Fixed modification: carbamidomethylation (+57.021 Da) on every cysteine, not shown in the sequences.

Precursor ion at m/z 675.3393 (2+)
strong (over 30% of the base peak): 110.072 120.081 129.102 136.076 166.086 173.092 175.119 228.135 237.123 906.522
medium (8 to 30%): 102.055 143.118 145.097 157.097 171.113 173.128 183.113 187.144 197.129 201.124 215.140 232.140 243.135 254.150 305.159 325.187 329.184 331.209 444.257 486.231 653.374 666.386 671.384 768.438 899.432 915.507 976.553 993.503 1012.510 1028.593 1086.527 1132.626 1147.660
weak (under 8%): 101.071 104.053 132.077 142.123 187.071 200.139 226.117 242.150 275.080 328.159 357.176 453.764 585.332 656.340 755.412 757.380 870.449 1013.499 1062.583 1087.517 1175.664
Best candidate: GGLEGDNKAGLTAF (prob. 80%)
Matched peaks:
102.055,immonium E
120.081,immonium F
166.086,y1
200.139,a3
228.135,b3
237.123,y2
242.150,internal-AGL
329.184,a4
357.176,b4
899.432,b10
993.503,y10
1012.510,b11

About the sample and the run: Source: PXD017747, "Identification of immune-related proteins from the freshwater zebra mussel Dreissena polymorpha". The sample was prepared from Dreissena polymorpha. The proteins had been digested by trypsin. Instrument for these spectra: Q Exactive HF.